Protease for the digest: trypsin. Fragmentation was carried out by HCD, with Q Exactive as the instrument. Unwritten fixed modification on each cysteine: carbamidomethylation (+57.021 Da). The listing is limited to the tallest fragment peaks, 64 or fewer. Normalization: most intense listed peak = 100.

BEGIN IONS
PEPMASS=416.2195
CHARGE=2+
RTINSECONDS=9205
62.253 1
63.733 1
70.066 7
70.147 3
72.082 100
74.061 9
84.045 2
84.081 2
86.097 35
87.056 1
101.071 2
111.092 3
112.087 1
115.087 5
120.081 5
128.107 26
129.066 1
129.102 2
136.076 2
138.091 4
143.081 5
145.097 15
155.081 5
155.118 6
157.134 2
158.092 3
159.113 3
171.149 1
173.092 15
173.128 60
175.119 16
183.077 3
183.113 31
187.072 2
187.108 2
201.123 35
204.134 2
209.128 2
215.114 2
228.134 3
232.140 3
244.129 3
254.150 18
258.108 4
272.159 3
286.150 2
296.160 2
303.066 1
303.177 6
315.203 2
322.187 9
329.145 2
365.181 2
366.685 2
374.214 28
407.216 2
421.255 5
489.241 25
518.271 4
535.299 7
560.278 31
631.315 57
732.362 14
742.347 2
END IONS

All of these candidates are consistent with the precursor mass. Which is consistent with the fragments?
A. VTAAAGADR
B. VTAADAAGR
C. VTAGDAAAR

B, namely VTAADAAGR.

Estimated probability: 0.99
Matched peaks:
- Imm-V, 72.082
- Imm-T, 74.061
- int AG-CO, 101.071
- Imm-R-NH3, 112.087
- int AA-CO, 115.087
- int AG, 129.066
- int AA, 143.081
- int TA-CO, 145.097
- int TA-H2O, 155.081
- y1-NH3, 158.092
- int TA, 173.092
- a2, 173.128
- y1, 175.119
- b2-H2O, 183.113
- int AD, 187.072
- b2, 201.123
- y2-NH3, 215.114
- y2, 232.140
- int TAA, 244.129
- b3-H2O, 254.150
- int AAD, 258.108
- b3, 272.159
- y3-NH3, 286.150
- y3, 303.177
- int AADA, 329.145
- y8(2+), 366.685
- y4, 374.214
- precursor-H2O(2+), 407.216
- y5, 489.241
- y6, 560.278
- y7, 631.315
- y8, 732.362